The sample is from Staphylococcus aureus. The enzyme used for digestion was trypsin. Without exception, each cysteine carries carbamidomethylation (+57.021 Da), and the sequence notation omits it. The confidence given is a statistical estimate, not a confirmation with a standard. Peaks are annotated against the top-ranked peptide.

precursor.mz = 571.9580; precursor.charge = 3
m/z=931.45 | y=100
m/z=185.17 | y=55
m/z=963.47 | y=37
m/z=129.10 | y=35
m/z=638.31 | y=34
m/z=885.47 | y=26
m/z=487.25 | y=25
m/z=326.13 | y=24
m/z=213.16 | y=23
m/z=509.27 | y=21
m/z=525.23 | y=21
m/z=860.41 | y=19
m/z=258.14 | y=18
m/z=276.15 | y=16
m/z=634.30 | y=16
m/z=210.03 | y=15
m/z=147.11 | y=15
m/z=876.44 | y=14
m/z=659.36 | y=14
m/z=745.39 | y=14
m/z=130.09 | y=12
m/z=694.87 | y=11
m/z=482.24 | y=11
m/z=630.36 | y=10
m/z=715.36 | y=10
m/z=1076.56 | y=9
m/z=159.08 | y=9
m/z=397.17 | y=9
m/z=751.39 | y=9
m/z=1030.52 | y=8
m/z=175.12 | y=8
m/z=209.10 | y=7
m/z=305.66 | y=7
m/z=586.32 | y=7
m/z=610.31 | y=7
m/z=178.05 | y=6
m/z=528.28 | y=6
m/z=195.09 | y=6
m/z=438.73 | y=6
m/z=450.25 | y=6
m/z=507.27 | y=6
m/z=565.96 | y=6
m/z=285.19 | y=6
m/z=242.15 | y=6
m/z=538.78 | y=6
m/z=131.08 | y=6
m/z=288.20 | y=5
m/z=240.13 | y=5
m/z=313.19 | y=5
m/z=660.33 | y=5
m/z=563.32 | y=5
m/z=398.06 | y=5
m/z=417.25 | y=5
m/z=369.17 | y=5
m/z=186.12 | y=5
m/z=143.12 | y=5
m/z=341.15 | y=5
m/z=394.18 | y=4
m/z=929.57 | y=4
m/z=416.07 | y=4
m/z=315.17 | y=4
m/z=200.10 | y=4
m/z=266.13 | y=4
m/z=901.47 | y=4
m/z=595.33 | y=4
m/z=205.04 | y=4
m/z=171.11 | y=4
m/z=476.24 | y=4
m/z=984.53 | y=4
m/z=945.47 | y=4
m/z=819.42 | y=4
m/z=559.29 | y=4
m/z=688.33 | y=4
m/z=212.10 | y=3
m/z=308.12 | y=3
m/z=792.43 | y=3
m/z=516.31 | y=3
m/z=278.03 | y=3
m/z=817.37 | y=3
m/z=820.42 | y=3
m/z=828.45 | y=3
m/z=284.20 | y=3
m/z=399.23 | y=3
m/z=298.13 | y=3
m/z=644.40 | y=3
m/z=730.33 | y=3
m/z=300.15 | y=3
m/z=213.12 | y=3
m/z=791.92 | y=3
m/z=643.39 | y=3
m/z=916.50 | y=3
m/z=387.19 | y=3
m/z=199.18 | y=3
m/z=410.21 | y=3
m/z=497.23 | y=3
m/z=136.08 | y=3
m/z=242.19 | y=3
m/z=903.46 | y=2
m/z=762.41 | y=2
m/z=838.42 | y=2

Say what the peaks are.
y1 +K 147.11, y2 +E 276.15, y4 +AE 476.24, y6 +GT 634.30, y8 +GK 819.42, y8++ 410.21, y9 +G 876.44, y9++ 438.73, y10 +S 963.47, y10++ 482.24, y11 +I 1076.56, y11++ 538.78, y12++ +I 595.33, y14++ +GA 659.36, y15++ +A 694.87, y16+++ +H 509.27, y17+++ +G 528.28, b3 +MGH 326.13, b4 +A 397.17, b6 +GA 525.23, b7 +I 638.31, b8 +I 751.39, b9 +S 838.42, y1-H2O 129.10, y1-NH3 130.09, y2-H2O 258.14, y3-H2O 387.19, y10-H2O 945.47, y12-H2O++ 586.32, b3-H2O 308.12, b9-H2O 820.42, a3 298.13, a4 369.17, a6 497.23, a7 610.31, precursor-H2O+++ 565.96, internal-AGA 200.10, internal-GAI 242.15, internal-GHA 266.13, internal-AGAI 313.19, internal-ISGG 315.17

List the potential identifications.
MGHAGAIISGGKGTAEEK
Conf.: 99%
Could also be: none found